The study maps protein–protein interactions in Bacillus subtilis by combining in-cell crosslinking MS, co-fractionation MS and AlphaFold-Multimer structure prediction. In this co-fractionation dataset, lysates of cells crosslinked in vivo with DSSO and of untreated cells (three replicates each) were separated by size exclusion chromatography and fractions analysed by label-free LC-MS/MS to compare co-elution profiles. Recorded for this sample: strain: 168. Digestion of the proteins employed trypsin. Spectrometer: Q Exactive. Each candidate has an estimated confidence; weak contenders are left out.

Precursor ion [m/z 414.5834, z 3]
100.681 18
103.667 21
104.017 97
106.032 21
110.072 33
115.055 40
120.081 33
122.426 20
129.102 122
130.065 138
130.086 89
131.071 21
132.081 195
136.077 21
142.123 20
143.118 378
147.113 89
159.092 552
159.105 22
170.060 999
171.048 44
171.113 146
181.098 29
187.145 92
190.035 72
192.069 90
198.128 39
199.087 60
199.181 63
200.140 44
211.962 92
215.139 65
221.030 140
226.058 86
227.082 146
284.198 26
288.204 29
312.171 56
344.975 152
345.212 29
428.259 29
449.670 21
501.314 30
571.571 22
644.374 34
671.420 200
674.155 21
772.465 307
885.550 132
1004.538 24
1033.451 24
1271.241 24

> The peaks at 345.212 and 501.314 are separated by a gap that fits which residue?
Gap of 156.102 observed, consistent with residue mass 156.101 for arginine (R).

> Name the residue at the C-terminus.
Lysine, written K.

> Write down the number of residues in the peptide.
Number of residues: 11.

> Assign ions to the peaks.
147.11 = y1, 345.21 = y3, 501.31 = y4, 671.42 = y6, 772.47 = y7, 885.55 = y8, 129.10 = y1-H2O, 130.09 = y1-NH3, 284.20 = int(GIL), 428.26 = int(TGIR), 159.09 = Imm-W

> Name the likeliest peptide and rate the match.
#1 WGILTGIRPTK | 99%

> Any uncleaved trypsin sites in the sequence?
No missed cleavages.